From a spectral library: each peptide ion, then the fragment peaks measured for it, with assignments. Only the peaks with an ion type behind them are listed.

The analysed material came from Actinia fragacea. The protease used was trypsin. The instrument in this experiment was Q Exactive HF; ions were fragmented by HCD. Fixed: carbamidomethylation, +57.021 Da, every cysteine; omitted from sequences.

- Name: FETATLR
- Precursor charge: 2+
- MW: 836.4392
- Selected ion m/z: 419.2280
| Mass | RelativeIntensity | assignment |
| :--- | :--- | :--- |
| 102.056 | 7 | imm E |
| 120.081 | 100 | imm F |
| 145.098 | 2 | TA-CO internal |
| 158.093 | 2 | y1-NH3 |
| 173.092 | 2 | TA internal |
| 175.119 | 13 | y1 |
| 187.145 | 2 | TL-CO internal |
| 197.129 | 1 | TL-H2O internal |
| 215.139 | 2 | TL internal |
| 249.124 | 44 | a2 |
| 256.130 | 2 | TAT-H2O internal |
| 271.177 | 4 | y2-NH3 |
| 272.167 | 1 | y5-H2O++ |
| 274.140 | 2 | TAT internal |
| 277.119 | 13 | b2 |
| 288.204 | 4 | y2 |
| 360.155 | 1 | b3-H2O |
| 372.225 | 3 | y3-NH3 |
| 389.251 | 9 | y3 |
| 442.277 | 1 | y4-H2O |
| 443.263 | 1 | y4-NH3 |
| 460.288 | 14 | y4 |
| 543.326 | 3 | y5-H2O |
| 544.308 | 2 | y5-NH3 |
| 561.336 | 72 | y5 |
| 672.368 | 13 | y6-H2O |
| 690.378 | 21 | y6 |
Est. probability: 99%

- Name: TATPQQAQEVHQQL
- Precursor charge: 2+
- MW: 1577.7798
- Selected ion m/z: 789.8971
| Mass | RelativeIntensity | assignment |
| :--- | :--- | :--- |
| 101.071 | 14 | imm Q |
| 110.072 | 10 | imm H |
| 145.097 | 22 | a2 |
| 173.092 | 68 | b2 |
| 198.124 | 10 | PQ-CO internal |
| 226.119 | 67 | PQ internal |
| 229.119 | 7 | EV internal |
| 242.150 | 11 | y2-H2O |
| 243.134 | 8 | y2-NH3 |
| 257.125 | 9 | QQ internal |
| 260.161 | 8 | y2 |
| 266.125 | 13 | HQ internal |
| 274.140 | 19 | b3 |
| 309.156 | 11 | TPQ-H2O internal |
| 327.166 | 8 | TPQ internal |
| 354.178 | 32 | PQQ internal |
| 370.209 | 16 | y3-H2O |
| 371.193 | 8 | b4 |
| 388.219 | 8 | y3 |
| 425.214 | 8 | PQQA internal |
| 455.224 | 7 | TPQQ internal |
| 525.278 | 47 | y4 |
| 553.270 | 7 | PQQAQ internal |
| 587.784 | 27 | b11-NH3++ |
| 595.798 | 7 | y10-H2O++ |
| 624.348 | 13 | y5 |
| 644.817 | 32 | y11-NH3++ |
| 653.331 | 100 | y11++ |
| 682.313 | 8 | PQQAQE internal |
| 694.848 | 10 | y12-H2O++ |
| 695.347 | 11 | y12-NH3++ |
| 703.856 | 18 | y12++ |
| 730.374 | 10 | y13-H2O++ |
| 753.386 | 19 | y6 |
| 781.385 | 13 | p-NH3++ |
| 864.422 | 11 | y7-NH3 |
| 881.447 | 14 | y7 |
| 935.461 | 9 | y8-NH3 |
| 952.483 | 39 | y8 |
| 1063.515 | 25 | y9-NH3 |
| 1080.545 | 29 | y9 |
| 1191.581 | 13 | b11 |
| 1208.599 | 8 | y10 |
| 1305.656 | 40 | y11 |
Est. probability: 99%

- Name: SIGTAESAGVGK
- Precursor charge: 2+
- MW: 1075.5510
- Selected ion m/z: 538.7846
| Mass | RelativeIntensity | assignment |
| :--- | :--- | :--- |
| 102.056 | 8 | imm E |
| 129.103 | 49 | y1-H2O |
| 130.087 | 12 | y1-NH3 |
| 147.113 | 22 | y1 |
| 155.082 | 3 | TA-H2O internal |
| 159.077 | 6 | GT internal |
| 173.092 | 3 | TA internal |
| 173.129 | 100 | a2 |
| 183.113 | 3 | b2-H2O |
| 186.124 | 6 | y2-H2O |
| 201.087 | 3 | AE internal |
| 201.124 | 20 | b2 |
| 204.135 | 14 | y2 |
| 216.099 | 3 | SAG internal |
| 240.135 | 3 | b3-H2O |
| 258.145 | 6 | b3 |
| 315.167 | 3 | y7-H2O++ |
| 360.224 | 9 | y4 |
| 429.720 | 5 | y10-H2O++ |
| 431.262 | 5 | y5 |
| 518.294 | 11 | y6 |
| 647.340 | 8 | y7 |
| 718.371 | 11 | y8 |
| 819.423 | 4 | y9 |
| 858.433 | 7 | y10-H2O |
| 876.442 | 39 | y10 |
Est. probability: 99%